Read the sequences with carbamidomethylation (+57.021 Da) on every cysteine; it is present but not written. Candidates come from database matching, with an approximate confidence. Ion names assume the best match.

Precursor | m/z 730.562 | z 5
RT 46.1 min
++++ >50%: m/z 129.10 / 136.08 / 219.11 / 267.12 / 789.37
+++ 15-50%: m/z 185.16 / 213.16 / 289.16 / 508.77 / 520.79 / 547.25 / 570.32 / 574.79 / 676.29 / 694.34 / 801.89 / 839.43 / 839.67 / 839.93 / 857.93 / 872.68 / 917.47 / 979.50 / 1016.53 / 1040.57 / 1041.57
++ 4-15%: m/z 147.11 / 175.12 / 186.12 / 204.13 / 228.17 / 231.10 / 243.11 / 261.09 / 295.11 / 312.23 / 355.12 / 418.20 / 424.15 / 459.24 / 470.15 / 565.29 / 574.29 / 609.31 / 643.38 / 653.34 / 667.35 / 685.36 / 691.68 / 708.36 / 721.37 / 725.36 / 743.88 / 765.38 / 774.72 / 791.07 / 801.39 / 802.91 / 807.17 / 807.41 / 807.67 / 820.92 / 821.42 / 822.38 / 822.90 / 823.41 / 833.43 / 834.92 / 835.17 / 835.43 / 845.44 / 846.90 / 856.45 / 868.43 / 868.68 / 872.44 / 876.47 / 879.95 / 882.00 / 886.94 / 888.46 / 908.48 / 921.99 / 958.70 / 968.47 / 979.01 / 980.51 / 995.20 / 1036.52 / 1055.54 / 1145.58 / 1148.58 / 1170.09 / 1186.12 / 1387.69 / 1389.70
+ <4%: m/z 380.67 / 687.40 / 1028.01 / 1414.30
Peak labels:
m/z 175.12: y(1)+
m/z 289.16: y(2)+
m/z 418.20: y(3)+
m/z 547.25: y(4)+
m/z 676.29: y(5)+
m/z 789.37: y(6)+
m/z 917.47: y(7)+
m/z 459.24: y(7)++
m/z 1016.53: y(8)+
m/z 508.77: y(8)++
m/z 1145.58: y(9)+
m/z 1387.69: y(12)+
m/z 694.34: y(12)++
m/z 743.88: y(13)++
m/z 801.39: y(14)++
m/z 857.93: y(15)++
m/z 921.99: y(16)++
m/z 979.01: y(18)++
m/z 1036.52: y(19)++
m/z 833.43: y(24)+++
m/z 295.11: b(2)+
m/z 424.15: b(3)+
m/z 846.90: b(15)++
m/z 1028.01: y(19)-NH3++
m/z 1148.58: y(22)-NH3++
m/z 267.12: a(2)+
m/z 243.11: internal-GNA
m/z 136.08: immonium Y
m/z 801.89: y(14)++ isotope
Matches:
#1 YMEENDQLKKGAAVDGGKLDVGNAEVKLEEENR (99%)
Mods: none; Elemental formula: C153H250N44O57S; Monoisotopic mass: 3647.7737 Da; Backbone bonds with an ion: 19 of 32; Species: Homo sapiens; Precursor neutral mass: 3647.774 Da; Residues the ladder does not order: Y1-M2, E4-K9, K10-V14, G22-A24

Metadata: Sample from Homo sapiens. The peptides come from proteins digested with trypsin. Precursor fragmentation: HCD.